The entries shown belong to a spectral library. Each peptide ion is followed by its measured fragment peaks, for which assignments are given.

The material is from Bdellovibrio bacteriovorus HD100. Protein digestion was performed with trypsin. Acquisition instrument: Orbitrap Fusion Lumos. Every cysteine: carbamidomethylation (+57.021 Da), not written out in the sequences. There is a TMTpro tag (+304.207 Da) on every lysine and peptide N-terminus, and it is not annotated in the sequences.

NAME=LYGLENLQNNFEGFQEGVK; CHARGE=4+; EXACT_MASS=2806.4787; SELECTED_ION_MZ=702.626
m/z:451.319 | h:100 | ion:y1
m/z:607.408 | h:48 | ion:y3
m/z:226.821 | h:37
m/z:751.466 | h:35 | ion:b4
m/z:638.381 | h:35 | ion:b3
m/z:871.422 | h:34
m/z:994.551 | h:28 | ion:b6
m/z:749.417 | h:27
m/z:120.080 | h:24 | ion:imm(F)
m/z:636.333 | h:22
m/z:880.508 | h:22 | ion:b5
m/z:736.451 | h:19 | ion:y4
m/z:550.387 | h:19 | ion:y2
m/z:418.297 | h:16 | ion:b1
m/z:581.361 | h:16 | ion:b2
m/z:554.321 | h:11
m/z:1107.637 | h:10 | ion:b7
m/z:805.927 | h:10
m/z:862.507 | h:9
m/z:847.485 | h:9 | ion:y5-NH3
m/z:723.883 | h:8
m/z:972.478 | h:8
m/z:991.541 | h:8
m/z:723.468 | h:7 | ion:a4
m/z:436.216 | h:7
m/z:403.212 | h:7
m/z:272.172 | h:7
m/z:258.108 | h:7 | ion:QE internal
m/z:1235.696 | h:6 | ion:b8
m/z:305.214 | h:6 | ion:intact tag
m/z:604.344 | h:6
m/z:788.483 | h:6
m/z:1100.530 | h:6
m/z:376.160 | h:6 | ion:NNF internal
m/z:635.331 | h:6
m/z:797.410 | h:5
m/z:748.417 | h:5
m/z:507.290 | h:5
m/z:177.102 | h:5
m/z:660.329 | h:5
m/z:589.289 | h:5
m/z:243.133 | h:5 | ion:LE internal
m/z:1229.572 | h:5
m/z:431.754 | h:5
m/z:230.170 | h:5
m/z:423.753 | h:5 | ion:y5-H2O²⁺
m/z:229.092 | h:4 | ion:NN internal
m/z:911.490 | h:4
m/z:576.333 | h:4
m/z:440.758 | h:4
m/z:244.092 | h:4 | ion:EN internal
m/z:1068.602 | h:4 | ion:y7
m/z:690.423 | h:4
m/z:689.415 | h:4
m/z:450.316 | h:4
m/z:462.196 | h:4 | ion:EGFQ internal
m/z:276.135 | h:4 | ion:FQ internal
m/z:1082.506 | h:3
m/z:359.134 | h:3
m/z:508.341 | h:3
m/z:340.124 | h:3
m/z:240.097 | h:3 | ion:QE-H2O internal
m/z:212.103 | h:3
m/z:864.509 | h:3 | ion:y5
Confidence in the match: 0.99

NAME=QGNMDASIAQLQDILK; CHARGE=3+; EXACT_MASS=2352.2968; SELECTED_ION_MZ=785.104
m/z:564.403 | h:100 | ion:y2
m/z:451.319 | h:95 | ion:y1
m/z:990.461 | h:65 | ion:b7-H2O
m/z:1008.472 | h:58 | ion:b7
m/z:792.513 | h:40 | ion:y4
m/z:850.403 | h:34 | ion:b5
m/z:495.734 | h:32
m/z:604.337 | h:31 | ion:b3
m/z:677.487 | h:31 | ion:y3
m/z:425.705 | h:28
m/z:921.441 | h:28 | ion:b6
m/z:461.224 | h:27
m/z:1121.557 | h:25 | ion:b8
m/z:1192.592 | h:25 | ion:b9
m/z:920.572 | h:24 | ion:y5
m/z:552.276 | h:23
m/z:357.176 | h:20 | ion:LQD internal
m/z:433.272 | h:19 | ion:b1
m/z:735.377 | h:18 | ion:b4
m/z:504.739 | h:18
m/z:226.827 | h:16
m/z:1320.648 | h:14 | ion:b10
m/z:1103.548 | h:12 | ion:b8-H2O
m/z:200.103 | h:11 | ion:AQ internal
m/z:1033.654 | h:10 | ion:y6
m/z:903.545 | h:10 | ion:y5-NH3
m/z:417.192 | h:10
m/z:368.192 | h:9
m/z:717.371 | h:8 | ion:b4-H2O
m/z:244.092 | h:8 | ion:QD internal
m/z:230.169 | h:8
m/z:256.092 | h:7
m/z:313.186 | h:7 | ion:IAQ internal
m/z:596.802 | h:7
m/z:305.213 | h:6 | ion:intact tag
m/z:242.149 | h:6 | ion:QL internal
m/z:302.672 | h:6
m/z:226.811 | h:5
m/z:561.283 | h:5
m/z:388.289 | h:5
m/z:201.123 | h:5 | ion:SI internal
m/z:1093.559 | h:4 | ion:a8
m/z:214.155 | h:4 | ion:QL-CO internal
m/z:556.273 | h:4
m/z:902.561 | h:4 | ion:y5-H2O
m/z:340.150 | h:4
m/z:980.479 | h:4 | ion:a7
m/z:353.182 | h:4
m/z:197.128 | h:4
m/z:538.278 | h:3
m/z:1161.713 | h:3 | ion:y7
m/z:1232.753 | h:3 | ion:y8
m/z:173.128 | h:3 | ion:SI-CO internal
m/z:225.124 | h:3
m/z:352.197 | h:3
m/z:774.504 | h:3 | ion:y4-H2O
m/z:1209.625 | h:3
m/z:1434.732 | h:3 | ion:b11 iso1
m/z:766.478 | h:3
m/z:1433.726 | h:2 | ion:b11
m/z:185.127 | h:2 | ion:IA internal
m/z:833.387 | h:2
m/z:1174.580 | h:2 | ion:b9-H2O
m/z:745.407 | h:2
Confidence in the match: 0.99

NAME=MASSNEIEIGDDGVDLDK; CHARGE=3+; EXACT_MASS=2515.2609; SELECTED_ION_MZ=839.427
m/z:924.440 | h:100 | ion:b6
m/z:794.457 | h:82 | ion:y4
m/z:226.822 | h:76
m/z:451.320 | h:72 | ion:y1
m/z:818.466 | h:63
m/z:566.346 | h:60 | ion:y2
m/z:548.373 | h:53
m/z:1166.565 | h:46 | ion:b8
m/z:591.854 | h:46
m/z:647.369 | h:45
m/z:462.725 | h:41
m/z:1181.699 | h:36
m/z:679.430 | h:31 | ion:y3
m/z:591.353 | h:26
m/z:681.355 | h:24 | ion:b4
m/z:1037.519 | h:24 | ion:b7
m/z:305.214 | h:23 | ion:intact tag
m/z:795.382 | h:21
m/z:323.208 | h:18
m/z:1178.677 | h:18
m/z:831.504 | h:17
m/z:950.549 | h:17 | ion:y6
m/z:594.323 | h:16 | ion:b3
m/z:797.950 | h:15
m/z:576.329 | h:14
m/z:645.425 | h:14
m/z:507.292 | h:14 | ion:b2
m/z:1279.651 | h:14 | ion:b9
m/z:436.254 | h:14 | ion:b1
m/z:230.170 | h:14
m/z:1158.616 | h:13
m/z:1237.623 | h:12 | ion:y9
m/z:734.454 | h:12
m/z:528.357 | h:12
m/z:773.483 | h:10
m/z:948.048 | h:10
m/z:272.125 | h:10 | ion:DGV internal
m/z:886.498 | h:10
m/z:1065.579 | h:9 | ion:y7
m/z:376.253 | h:9
m/z:716.462 | h:9
m/z:496.756 | h:9
m/z:1048.611 | h:9
m/z:896.448 | h:9 | ion:a6
m/z:433.271 | h:8
m/z:345.104 | h:8 | ion:GDDG internal
m/z:647.434 | h:8
m/z:1271.693 | h:8
m/z:288.083 | h:8 | ion:GDD internal
m/z:745.411 | h:7
m/z:454.213 | h:7
m/z:797.444 | h:7
m/z:408.735 | h:7
m/z:494.274 | h:6
m/z:672.280 | h:6
m/z:685.909 | h:6
m/z:388.288 | h:6
m/z:635.338 | h:6
m/z:389.197 | h:6
m/z:243.134 | h:5 | ion:EI internal
m/z:1644.884 | h:5
m/z:2176.893 | h:5
m/z:937.040 | h:5
m/z:2001.296 | h:5
Confidence in the match: 0.99

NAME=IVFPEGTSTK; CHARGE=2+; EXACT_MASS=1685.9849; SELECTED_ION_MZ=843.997
m/z:1023.562 | h:100 | ion:y7
m/z:418.298 | h:87 | ion:b1
m/z:517.366 | h:81 | ion:b2
m/z:664.435 | h:64 | ion:b3
m/z:1170.631 | h:36 | ion:y8
m/z:390.303 | h:34 | ion:a1
m/z:1269.699 | h:28 | ion:y9
m/z:226.826 | h:26
m/z:797.467 | h:24 | ion:y5
m/z:1531.872 | h:23
m/z:305.214 | h:23 | ion:intact tag
m/z:1525.857 | h:21
m/z:1529.872 | h:21
m/z:451.320 | h:20 | ion:y1
m/z:1527.855 | h:19
m/z:639.399 | h:18 | ion:y3
m/z:636.440 | h:16 | ion:a3
m/z:552.366 | h:14 | ion:y2
m/z:230.170 | h:14
m/z:890.531 | h:10 | ion:b5
m/z:740.445 | h:7 | ion:y4
m/z:1005.553 | h:7 | ion:y7-H2O
m/z:926.511 | h:7 | ion:y6
m/z:834.998 | h:6 | ion:prec-H2O²⁺
m/z:512.285 | h:6 | ion:y7²⁺
m/z:489.371 | h:6 | ion:a2
m/z:1457.824 | h:5
m/z:1382.791 | h:5
m/z:1048.591 | h:4 | ion:b7
m/z:226.810 | h:4
m/z:794.401 | h:4
m/z:1152.620 | h:3 | ion:y8-H2O
m/z:1236.684 | h:3 | ion:b9
m/z:1135.628 | h:3 | ion:b8
m/z:232.177 | h:3
m/z:868.444 | h:3
m/z:865.434 | h:3
m/z:987.540 | h:3
m/z:867.442 | h:3
m/z:821.986 | h:3
m/z:947.550 | h:3 | ion:b6
m/z:862.425 | h:3
m/z:1251.687 | h:3 | ion:y9-H2O
m/z:585.820 | h:3 | ion:y8²⁺
m/z:1009.495 | h:3
m/z:1513.853 | h:2
m/z:388.287 | h:2
m/z:1022.556 | h:2
m/z:719.353 | h:2
m/z:908.501 | h:2 | ion:y6-H2O
m/z:779.457 | h:2 | ion:y5-H2O
m/z:304.229 | h:2
m/z:537.230 | h:2
m/z:1454.819 | h:2
m/z:1254.696 | h:2
m/z:417.293 | h:2
m/z:385.172 | h:2 | ion:PEGT internal
m/z:1218.672 | h:2 | ion:b9-H2O
m/z:745.316 | h:2
m/z:1015.514 | h:2
m/z:979.538 | h:1
m/z:1014.515 | h:1
m/z:389.300 | h:1
m/z:1126.610 | h:1
Confidence in the match: 0.99

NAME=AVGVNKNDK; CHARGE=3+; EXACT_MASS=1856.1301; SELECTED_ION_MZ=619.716
m/z:851.511 | h:100
m/z:848.506 | h:87
m/z:1546.893 | h:45
m/z:451.320 | h:45 | ion:y1
m/z:376.251 | h:41 | ion:b1
m/z:1534.864 | h:41
m/z:703.914 | h:29 | ion:b8²⁺
m/z:1548.898 | h:28
m/z:475.319 | h:27 | ion:b2
m/z:1538.862 | h:27
m/z:1542.895 | h:26
m/z:230.170 | h:26
m/z:305.214 | h:26 | ion:intact tag
m/z:1536.859 | h:25
m/z:1540.877 | h:25
m/z:691.915 | h:23 | ion:y7²⁺
m/z:814.490 | h:21
m/z:1544.892 | h:21
m/z:741.449 | h:21 | ion:y8²⁺
m/z:532.342 | h:19 | ion:b3
m/z:776.969 | h:15
m/z:680.390 | h:15 | ion:y3
m/z:566.347 | h:14 | ion:y2
m/z:631.410 | h:14 | ion:b4
m/z:226.814 | h:14
m/z:226.830 | h:14
m/z:388.287 | h:12
m/z:614.039 | h:12 | ion:prec-NH3³⁺
m/z:1226.733 | h:10 | ion:y5
m/z:712.916 | h:10
m/z:613.868 | h:10 | ion:y5²⁺
m/z:483.319 | h:9
m/z:233.179 | h:9
m/z:1382.817 | h:8 | ion:y7
m/z:1252.705 | h:8
m/z:745.451 | h:8 | ion:b5
m/z:1245.687 | h:7
m/z:348.256 | h:7 | ion:a1
m/z:1251.701 | h:7
m/z:1326.777 | h:7
m/z:1248.696 | h:6
m/z:1471.852 | h:6
m/z:1222.697 | h:5
m/z:1463.836 | h:5
m/z:1227.711 | h:5
m/z:1470.851 | h:5
m/z:1323.766 | h:5
m/z:575.383 | h:4
m/z:1066.597 | h:4
m/z:1466.832 | h:4
m/z:1069.612 | h:4
m/z:745.366 | h:4
m/z:1397.801 | h:4
m/z:447.327 | h:4 | ion:a2
m/z:1391.788 | h:4
m/z:1395.815 | h:4
m/z:1023.640 | h:4
m/z:957.564 | h:4
m/z:1072.605 | h:4
m/z:1031.578 | h:3
m/z:1394.800 | h:3
m/z:447.292 | h:3
m/z:1469.851 | h:3
m/z:489.257 | h:3
Confidence in the match: 0.99